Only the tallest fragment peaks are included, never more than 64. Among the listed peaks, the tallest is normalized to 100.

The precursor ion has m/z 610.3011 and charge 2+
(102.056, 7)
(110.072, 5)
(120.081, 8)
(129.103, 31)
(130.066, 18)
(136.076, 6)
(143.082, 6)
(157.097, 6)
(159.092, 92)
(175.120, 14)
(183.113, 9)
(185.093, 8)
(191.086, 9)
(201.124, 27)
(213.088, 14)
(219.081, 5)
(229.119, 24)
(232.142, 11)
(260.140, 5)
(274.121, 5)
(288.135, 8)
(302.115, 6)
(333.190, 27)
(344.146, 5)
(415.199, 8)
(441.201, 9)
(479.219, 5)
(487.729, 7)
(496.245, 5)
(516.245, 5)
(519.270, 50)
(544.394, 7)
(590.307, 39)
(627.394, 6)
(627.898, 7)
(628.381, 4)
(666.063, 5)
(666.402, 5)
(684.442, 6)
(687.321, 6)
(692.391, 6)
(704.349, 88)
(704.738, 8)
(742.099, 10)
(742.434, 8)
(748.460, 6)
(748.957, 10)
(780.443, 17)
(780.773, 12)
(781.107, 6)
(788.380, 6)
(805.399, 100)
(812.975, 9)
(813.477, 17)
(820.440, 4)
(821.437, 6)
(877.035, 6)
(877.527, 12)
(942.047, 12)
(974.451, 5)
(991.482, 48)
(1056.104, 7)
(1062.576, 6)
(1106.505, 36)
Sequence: LDWTNAWTGR, high, 99%
Calculated mass: 1218.5782 Da
Backbone bonds with an ion: 9 of 9
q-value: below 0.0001
Protein's organism: Nitratidesulfovibrio vulgaris
Neutral mass: 1218.588 Da
Peak annotations: 175.120 y1+ | 232.142 y2+ | 333.190 y3+ | 519.270 y4+ | 590.307 y5+ | 704.349 y6+ | 805.399 y7+ | 991.482 y8+ | 496.245 y8++ | 1106.505 y9+ | 229.119 b2+ | 415.199 b3+ | 516.245 b4+ | 687.321 y6-NH3+ | 974.451 y8-NH3+ | 487.729 y8-NH3++ | 201.124 a2+ | 260.140 WT-CO internal | 274.121 DW-CO internal | 288.135 WT internal | 302.115 DW internal | 159.092 imm(W)

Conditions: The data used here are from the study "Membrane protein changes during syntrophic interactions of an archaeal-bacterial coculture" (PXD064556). The study covers Nitratidesulfovibrio vulgaris str. Hildenborough and Methanococcus maripaludis S2. Conditions of this sample: material: whole cells; medium: CCMA medium, anaerobic, 37 °C; time: stationary phase. Proteins were subjected to digestion with trypsin. Instrument: Orbitrap Exploris 480; fragmentation: HCD.